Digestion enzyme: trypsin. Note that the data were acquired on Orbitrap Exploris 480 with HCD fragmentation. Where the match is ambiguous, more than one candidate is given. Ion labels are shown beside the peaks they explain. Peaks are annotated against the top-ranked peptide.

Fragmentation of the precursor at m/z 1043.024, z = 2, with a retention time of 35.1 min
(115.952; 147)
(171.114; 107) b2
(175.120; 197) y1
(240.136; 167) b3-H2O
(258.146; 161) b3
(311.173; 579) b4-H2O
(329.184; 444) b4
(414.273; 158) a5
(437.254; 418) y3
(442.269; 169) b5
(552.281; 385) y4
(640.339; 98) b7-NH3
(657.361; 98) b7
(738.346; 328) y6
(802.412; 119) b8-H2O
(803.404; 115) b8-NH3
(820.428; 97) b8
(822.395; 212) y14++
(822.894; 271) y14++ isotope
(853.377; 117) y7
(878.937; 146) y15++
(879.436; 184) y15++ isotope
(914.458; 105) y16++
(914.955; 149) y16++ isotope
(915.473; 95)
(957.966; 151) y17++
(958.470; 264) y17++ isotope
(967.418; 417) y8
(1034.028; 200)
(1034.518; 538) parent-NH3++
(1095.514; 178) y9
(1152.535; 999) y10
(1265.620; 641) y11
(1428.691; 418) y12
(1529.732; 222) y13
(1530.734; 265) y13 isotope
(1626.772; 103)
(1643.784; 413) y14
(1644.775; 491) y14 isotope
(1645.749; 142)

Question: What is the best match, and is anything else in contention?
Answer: GLSAINTYLGKNDADDYVR (secure, 99%)

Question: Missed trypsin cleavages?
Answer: missed=1; after K11.

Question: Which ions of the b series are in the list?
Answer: b2, b3, b4, b5, b7 and b8.

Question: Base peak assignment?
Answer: That peak, m/z 1152.535, is y10: the last 10 residues (GKNDADDYVR), charge 1+.